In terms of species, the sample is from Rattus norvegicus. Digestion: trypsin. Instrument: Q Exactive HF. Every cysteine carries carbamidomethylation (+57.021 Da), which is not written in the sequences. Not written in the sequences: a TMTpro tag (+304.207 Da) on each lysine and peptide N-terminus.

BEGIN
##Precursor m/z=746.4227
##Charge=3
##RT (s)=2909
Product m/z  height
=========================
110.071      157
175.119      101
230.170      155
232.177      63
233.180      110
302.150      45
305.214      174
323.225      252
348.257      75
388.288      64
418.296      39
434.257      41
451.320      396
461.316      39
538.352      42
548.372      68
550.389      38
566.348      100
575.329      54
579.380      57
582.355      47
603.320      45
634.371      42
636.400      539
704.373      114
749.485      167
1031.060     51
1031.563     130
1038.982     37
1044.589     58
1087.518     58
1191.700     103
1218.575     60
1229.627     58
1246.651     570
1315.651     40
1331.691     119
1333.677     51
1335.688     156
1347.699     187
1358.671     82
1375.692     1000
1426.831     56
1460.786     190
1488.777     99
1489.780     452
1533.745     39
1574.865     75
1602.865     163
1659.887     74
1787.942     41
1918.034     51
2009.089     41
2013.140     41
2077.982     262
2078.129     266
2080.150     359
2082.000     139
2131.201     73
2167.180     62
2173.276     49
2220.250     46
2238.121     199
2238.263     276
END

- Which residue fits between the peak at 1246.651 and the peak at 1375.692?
  The two peaks differ by 129.041; this matches glutamate (E), residue mass 129.043.

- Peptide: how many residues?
  It has 14 residues.

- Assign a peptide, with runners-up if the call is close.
  RHIFGESDELIGQK
How sure: confident, 99%
Close rivals: n/a

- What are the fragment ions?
  110.07,imm(H)
305.21,intact tag
451.32,y1
461.32,b1
579.38,y2
636.40,y3
749.49,y4
1044.59,b6
1229.63,b8-NH3
1246.65,b8
1347.70,a9
1358.67,b9-NH3
1375.69,b9
1460.79,a10
1488.78,b10

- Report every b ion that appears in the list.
  b1, b6, b8, b9 and b10.

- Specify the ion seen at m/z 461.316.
  m/z 461.316 = b1; the first residue (R), charge 1+.